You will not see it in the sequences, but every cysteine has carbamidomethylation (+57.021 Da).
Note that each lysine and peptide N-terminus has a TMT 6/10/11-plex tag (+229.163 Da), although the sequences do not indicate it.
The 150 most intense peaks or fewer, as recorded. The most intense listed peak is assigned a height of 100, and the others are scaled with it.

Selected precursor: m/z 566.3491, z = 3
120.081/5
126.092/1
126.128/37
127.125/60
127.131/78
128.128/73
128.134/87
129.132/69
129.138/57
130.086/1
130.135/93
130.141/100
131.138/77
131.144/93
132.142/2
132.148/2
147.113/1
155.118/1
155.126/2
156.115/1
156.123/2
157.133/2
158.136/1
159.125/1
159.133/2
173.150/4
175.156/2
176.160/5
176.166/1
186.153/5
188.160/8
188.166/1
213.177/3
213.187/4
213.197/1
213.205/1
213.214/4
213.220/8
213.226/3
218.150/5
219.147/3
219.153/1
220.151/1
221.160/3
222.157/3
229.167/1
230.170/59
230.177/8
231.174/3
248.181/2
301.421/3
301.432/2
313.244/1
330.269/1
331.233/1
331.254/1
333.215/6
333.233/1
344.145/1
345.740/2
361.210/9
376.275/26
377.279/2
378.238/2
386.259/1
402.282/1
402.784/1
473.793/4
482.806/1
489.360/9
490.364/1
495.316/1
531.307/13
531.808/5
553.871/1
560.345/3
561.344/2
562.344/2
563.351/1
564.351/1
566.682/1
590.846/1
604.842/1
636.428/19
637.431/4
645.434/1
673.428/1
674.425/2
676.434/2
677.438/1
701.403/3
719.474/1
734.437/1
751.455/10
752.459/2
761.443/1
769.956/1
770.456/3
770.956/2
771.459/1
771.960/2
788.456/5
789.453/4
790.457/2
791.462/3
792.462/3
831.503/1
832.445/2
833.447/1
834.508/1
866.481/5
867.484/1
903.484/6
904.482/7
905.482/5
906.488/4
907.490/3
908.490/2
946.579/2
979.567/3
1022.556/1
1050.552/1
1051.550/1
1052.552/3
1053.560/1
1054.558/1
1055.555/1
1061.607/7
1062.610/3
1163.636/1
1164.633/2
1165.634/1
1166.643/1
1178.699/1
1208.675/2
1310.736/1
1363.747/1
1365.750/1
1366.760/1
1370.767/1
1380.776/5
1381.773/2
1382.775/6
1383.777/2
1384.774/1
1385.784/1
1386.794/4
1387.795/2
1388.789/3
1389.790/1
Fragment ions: 376.28 is y1; 489.36 is y2; 636.43 is y3; 751.46 is y4; 866.48 is y5; 979.57 is y6; 361.21 is b1; 946.58 is b4; 473.79 is b4++; 1061.61 is b5; 531.31 is b5++; 1208.68 is b6; 604.84 is b6++; 333.22 is a1; 560.35 is parent-H2O+++; 344.15 is LDD internal; 701.40 is KLDD internal; 120.08 is imm(F); 230.17 is whole tag; 126.13 is reporter ion; 127.13 is reporter ion; 127.13 is reporter ion; 128.13 is reporter ion; 128.13 is reporter ion; 129.13 is reporter ion; 129.14 is reporter ion; 130.14 is reporter ion; 130.14 is reporter ion; 131.14 is reporter ion; 131.14 is reporter ion; 132.14 is reporter ion iso1; 132.15 is reporter ion iso1; 231.17 is whole tag iso1; 377.28 is y1 iso1; 490.36 is y2 iso1; 531.81 is b5++ iso1; 637.43 is y3 iso1; 752.46 is y4 iso1; 867.48 is y5 iso1; 1062.61 is b5 iso1
Call: MKLDDFIK
ID confidence: confident
Lower-ranked matches: n/a
Mods: only the fixed ones
Molecular formula: C70[13C]12H136N13[15N]3O19S
Theoretical neutral mass: 1696.0202 Da
Precursor mass error: +3.1 ppm
Backbone bonds with an ion: 7 of 7
From protein: IQ motif and SEC7 domain-containing protein 2 (Iqsec2, Q5DU25)
Position in protein: 896-903
Protein's organism: Mus musculus
Neutral mass: 1696.025 Da
Stretches of unproven order: none

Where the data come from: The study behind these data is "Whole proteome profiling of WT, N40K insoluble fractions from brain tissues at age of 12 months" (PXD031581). Material from Mus musculus was analysed. Sample conditions: run type: fraction series; material: hippocampus; time: 12 months of age; extract: RIPA-insoluble fraction (8 M urea, 2% SDS); tmt mix: wild type and N40K transgenic; fraction: 28. Proteolysis was carried out with trypsin. Instrument: Q Exactive HF; fragmentation: HCD.